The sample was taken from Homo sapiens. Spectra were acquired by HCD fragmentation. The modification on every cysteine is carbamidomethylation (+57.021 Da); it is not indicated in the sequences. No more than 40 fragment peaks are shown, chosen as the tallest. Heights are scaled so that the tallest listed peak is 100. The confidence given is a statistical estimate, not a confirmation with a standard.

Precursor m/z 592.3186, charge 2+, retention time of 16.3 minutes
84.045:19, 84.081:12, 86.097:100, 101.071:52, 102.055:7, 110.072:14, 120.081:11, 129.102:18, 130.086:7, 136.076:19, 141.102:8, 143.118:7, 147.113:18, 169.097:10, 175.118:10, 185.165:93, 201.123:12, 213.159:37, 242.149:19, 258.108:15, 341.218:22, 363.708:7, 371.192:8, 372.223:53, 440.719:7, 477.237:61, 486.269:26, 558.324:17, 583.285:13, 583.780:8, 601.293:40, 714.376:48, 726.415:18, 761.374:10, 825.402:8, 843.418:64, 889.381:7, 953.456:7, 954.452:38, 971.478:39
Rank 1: VLQELDNPGAK
Confidence: 99%
Other possibilities: none
Mods: none; Molecular formula: C51H86N14O18; Theoretical neutral mass: 1182.6245 Da; Precursor mass error: -1.5 ppm; From protein: X-ray repair cross-complementing protein 6 (XRCC6, P12956); Position in protein: 104-114; Taxon: Homo sapiens; Precursor neutral mass: 1182.623 Da
Annotation: y1 at 147.11 | y4 at 372.22 | y5 at 486.27 | y6 at 601.29 | y7 at 714.38 | y8 at 843.42 | y9 at 971.48 | b2 at 213.16 | b3 at 341.22 | y1-H2O at 129.10 | y1-NH3 at 130.09 | y2-NH3 at 201.12 | y6-H2O at 583.29 | y8-H2O at 825.40 | y9-NH3 at 954.45 | y9-H2O²⁺ at 477.24 | a2 at 185.17 | internal-LQ at 242.15 | internal-QE at 258.11 | internal-LQE at 371.19 | imm. E-H2O at 84.05 | imm. K-NH3 at 84.08 | imm. L/I at 86.10 | imm. Q at 101.07 | imm. E at 102.06